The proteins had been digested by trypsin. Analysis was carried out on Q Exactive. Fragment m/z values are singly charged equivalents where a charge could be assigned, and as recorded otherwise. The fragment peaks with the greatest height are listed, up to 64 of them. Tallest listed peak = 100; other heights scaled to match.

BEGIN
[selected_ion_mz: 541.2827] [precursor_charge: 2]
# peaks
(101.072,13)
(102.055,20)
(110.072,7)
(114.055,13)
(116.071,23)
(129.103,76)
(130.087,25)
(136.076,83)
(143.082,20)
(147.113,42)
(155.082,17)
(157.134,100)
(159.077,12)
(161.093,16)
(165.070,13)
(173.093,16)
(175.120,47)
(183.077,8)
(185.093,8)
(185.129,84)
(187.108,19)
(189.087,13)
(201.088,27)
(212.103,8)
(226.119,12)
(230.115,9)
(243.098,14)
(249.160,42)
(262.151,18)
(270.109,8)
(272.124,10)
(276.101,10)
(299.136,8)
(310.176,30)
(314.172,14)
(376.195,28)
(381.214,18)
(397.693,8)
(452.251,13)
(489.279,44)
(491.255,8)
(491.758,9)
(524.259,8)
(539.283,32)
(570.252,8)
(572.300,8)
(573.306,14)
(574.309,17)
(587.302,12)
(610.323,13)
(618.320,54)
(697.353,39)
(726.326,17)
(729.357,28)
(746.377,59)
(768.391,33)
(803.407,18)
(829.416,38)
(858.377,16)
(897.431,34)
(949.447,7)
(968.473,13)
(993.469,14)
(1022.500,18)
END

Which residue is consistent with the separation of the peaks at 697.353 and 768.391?
Delta = 71.038; match: alanine (A) (residue mass 71.037).

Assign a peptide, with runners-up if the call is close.
1. LAEASASAAYK, probable

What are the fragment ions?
{"immonium E": 102.055, "y1-H2O": 129.103, "y1-NH3": 130.087, "immonium Y": 136.076, "y1": 147.113, "a2": 157.134, "b2": 185.129, "int(ASA-H2O)": 212.103, "int(ASA)": 230.115, "int(AEA)": 272.124, "y2": 310.176, "b3": 314.172, "y3": 381.214, "y4": 452.251, "y5": 539.283, "y6": 610.323, "y7": 697.353, "y8": 768.391, "y9": 897.431, "y10": 968.473}

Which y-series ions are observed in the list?
y1, y2, y3, y4, y5, y6, y7, y8, y9 and y10.

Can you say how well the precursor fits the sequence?
From the calculated m/z, 541.2798, an error of +5.3 ppm follows.

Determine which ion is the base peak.
The ion a2 gives the peak at m/z 157.134; it corresponds to the first 2 residues (LA), charge 1+, minus CO.

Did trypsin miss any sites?
No missed cleavages.